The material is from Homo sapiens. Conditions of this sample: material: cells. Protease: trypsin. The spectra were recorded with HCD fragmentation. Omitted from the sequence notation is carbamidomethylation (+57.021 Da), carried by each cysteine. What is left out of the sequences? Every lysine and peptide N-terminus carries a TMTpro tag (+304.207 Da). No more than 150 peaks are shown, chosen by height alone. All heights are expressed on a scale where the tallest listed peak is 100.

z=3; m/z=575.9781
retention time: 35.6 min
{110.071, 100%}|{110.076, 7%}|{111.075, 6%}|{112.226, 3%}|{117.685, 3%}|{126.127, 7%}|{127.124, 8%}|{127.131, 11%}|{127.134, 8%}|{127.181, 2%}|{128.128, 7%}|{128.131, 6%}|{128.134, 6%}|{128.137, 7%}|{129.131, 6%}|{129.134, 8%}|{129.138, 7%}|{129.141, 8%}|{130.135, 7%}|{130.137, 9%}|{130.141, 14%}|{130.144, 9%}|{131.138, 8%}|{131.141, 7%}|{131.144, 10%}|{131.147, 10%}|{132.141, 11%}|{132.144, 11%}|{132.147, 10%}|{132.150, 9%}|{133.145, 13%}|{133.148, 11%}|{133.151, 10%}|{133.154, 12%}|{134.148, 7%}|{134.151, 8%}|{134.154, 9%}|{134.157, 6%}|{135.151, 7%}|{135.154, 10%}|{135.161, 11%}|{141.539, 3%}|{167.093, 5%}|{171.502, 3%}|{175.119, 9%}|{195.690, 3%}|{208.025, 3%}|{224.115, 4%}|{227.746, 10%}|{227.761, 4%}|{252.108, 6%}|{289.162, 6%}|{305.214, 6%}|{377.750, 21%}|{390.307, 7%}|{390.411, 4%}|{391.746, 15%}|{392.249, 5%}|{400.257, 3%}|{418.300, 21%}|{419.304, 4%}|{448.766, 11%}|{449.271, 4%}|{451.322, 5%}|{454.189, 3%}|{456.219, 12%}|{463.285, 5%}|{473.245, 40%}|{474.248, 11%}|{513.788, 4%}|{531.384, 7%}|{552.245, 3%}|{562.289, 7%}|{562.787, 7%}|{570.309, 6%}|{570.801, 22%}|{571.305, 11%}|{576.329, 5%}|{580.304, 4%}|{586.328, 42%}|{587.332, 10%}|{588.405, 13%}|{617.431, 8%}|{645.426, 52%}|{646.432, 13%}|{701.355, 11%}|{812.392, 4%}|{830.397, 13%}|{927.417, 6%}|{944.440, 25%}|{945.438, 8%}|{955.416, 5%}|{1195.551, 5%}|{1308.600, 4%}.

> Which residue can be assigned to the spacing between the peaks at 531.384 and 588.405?
The gap is 57.021, which matches glycine (G), residue mass 57.021.

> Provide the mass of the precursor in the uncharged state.
Taking the proton mass 1.00728 off the m/z and then multiplying by 3 gives 1724.912 Da.

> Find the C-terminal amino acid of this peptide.
Arginine, written R.

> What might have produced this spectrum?
LLGGHNEDLPSNR (almost certain, 99%)

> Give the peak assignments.
y1 175.119, y2 289.162, y4 473.245, y5 586.328, y6 701.355, y7 830.397, y8 944.440, y11 1195.551, b1 418.300, b2 531.384, b3 588.405, b4 645.426, b5++ 391.746, b6++ 448.766, b8++ 570.801, y4-NH3 456.219, y7-H2O 812.392, y8-NH3 927.417, b8-NH3++ 562.289, a1 390.307, a4 617.431, precursor-NH3+++ 570.309, HN-CO internal 224.115, HN internal 252.108, H immonium 110.071, tag ion 305.214, reporter 126.127, reporter 127.124, reporter 127.131, reporter 127.134, reporter 128.128, reporter 128.131, reporter 128.134, reporter 128.137, reporter 129.131, reporter 129.134, reporter 129.138, reporter 129.141, reporter 130.135, reporter 130.137, reporter 130.141, reporter 130.144, reporter 131.138, reporter 131.141, reporter 131.144, reporter 131.147, reporter 132.141, reporter 132.144, reporter 132.147, reporter 132.150, reporter 133.145, reporter 133.148, reporter 133.151, reporter 133.154, reporter 134.148, reporter 134.151, reporter 134.154, reporter 134.157, reporter 135.151, reporter 135.154, reporter 135.161, H immonium 13C 111.075, b5++ 13C 392.249, b1 13C 419.304, b6++ 13C 449.271, y4 13C 474.248, b8-NH3++ 13C 562.787, b8++ 13C 571.305, y5 13C 587.332, b4 13C 646.432, y8 13C 945.438